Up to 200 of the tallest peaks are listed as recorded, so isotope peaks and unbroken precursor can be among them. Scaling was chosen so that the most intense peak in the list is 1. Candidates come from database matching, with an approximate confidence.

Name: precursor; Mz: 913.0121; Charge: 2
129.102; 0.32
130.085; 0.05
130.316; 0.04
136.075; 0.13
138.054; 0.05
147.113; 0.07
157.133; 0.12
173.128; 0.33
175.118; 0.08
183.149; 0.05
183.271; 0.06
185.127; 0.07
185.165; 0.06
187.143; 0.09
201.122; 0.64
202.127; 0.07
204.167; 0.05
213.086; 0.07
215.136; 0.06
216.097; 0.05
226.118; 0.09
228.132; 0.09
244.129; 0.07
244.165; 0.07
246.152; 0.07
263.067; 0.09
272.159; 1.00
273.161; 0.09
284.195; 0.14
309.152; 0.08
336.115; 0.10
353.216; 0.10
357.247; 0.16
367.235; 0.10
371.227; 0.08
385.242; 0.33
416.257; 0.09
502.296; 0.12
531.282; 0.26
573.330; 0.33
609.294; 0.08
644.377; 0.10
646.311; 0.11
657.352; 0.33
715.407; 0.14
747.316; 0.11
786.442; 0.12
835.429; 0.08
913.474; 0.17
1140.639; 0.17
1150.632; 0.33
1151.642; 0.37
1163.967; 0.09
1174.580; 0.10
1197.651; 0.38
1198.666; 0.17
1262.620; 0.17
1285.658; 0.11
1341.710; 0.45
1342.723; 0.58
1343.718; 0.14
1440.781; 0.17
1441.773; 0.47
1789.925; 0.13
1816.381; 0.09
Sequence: TVAIVGSGPSGLAAAAQLNK [firm]
Modifications: none
Elemental formula: C79H137N23O26
Precursor error: -0.5 ppm
Backbone bonds with an ion: 12 of 19
Source protein: GLT1 (MEDL_12459, A0A8S3QLV1)
Protein positions: 153-172
Stretches of unproven order: T1-V2, G6-S7, P9-L12, Q17-N19
Identified fragments:
272.159	b3+
201.122	b2+
1342.723	y15+ 13C
1341.710	y15+
1197.651	y13+
573.330	y5+
385.242	b4+
173.128	a2+
129.102	y1-H2O+
1140.639	y12+
1440.781	y16+
357.247	a4+
284.195	internal-VAI
1343.718	y15+ 13C2
715.407	y7+
502.296	y4+
786.442	y8+
157.133	internal-AI-CO
367.235	b4-H2O+
644.377	y6+
273.161	b3+ 13C
228.132	internal-LN
147.113	y1+
244.165	a3+
185.127	internal-AI
202.127	b2+ 13C
244.129	y2-NH3+
130.085	y1-NH3+

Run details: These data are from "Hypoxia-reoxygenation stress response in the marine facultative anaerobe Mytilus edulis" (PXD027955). The sample was obtained from Mytilus edulis. Sample conditions: material: digestive gland mitochondria; extract: phosphoprotein enrichment; treatment: hypoxia-reoxygenation (10 min anoxia, 15 min reoxygenation). Digestion protease: trypsin. Recorded on Q Exactive.